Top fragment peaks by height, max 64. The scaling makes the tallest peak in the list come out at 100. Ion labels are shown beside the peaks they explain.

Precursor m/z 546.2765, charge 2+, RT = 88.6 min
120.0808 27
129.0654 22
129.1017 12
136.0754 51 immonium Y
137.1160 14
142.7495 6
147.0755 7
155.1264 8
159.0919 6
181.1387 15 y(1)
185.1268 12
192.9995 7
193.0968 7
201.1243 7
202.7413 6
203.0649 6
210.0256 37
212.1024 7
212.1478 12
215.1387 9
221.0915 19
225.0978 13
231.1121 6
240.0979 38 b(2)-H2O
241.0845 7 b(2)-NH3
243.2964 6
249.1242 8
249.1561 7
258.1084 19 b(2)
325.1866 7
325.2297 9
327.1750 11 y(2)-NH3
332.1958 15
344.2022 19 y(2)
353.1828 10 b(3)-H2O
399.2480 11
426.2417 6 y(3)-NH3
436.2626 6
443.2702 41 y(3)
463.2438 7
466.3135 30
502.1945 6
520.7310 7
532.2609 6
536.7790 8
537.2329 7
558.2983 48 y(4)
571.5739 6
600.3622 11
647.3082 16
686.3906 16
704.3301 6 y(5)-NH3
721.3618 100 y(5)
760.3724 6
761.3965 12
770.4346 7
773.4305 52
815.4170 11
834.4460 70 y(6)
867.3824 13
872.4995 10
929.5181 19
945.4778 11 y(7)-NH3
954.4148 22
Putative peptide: EQIYDVYR(+6)
Probability: 99%
Other possibilities: n/a
Calculated mass: 1090.5391 Da; Backbone bonds with an ion: 6 of 7; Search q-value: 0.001; Source protein: Eukaryotic initiation factor 4A-III (EIF4A3, P38919); Taxon: Homo sapiens; Observed mass: 1090.538 Da

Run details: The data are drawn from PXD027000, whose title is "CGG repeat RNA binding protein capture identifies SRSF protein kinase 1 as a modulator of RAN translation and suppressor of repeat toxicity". The analysed material came from Homo sapiens. Proteins were subjected to digestion with trypsin. Tandem mass spectra were obtained on Orbitrap Fusion by means of HCD fragmentation.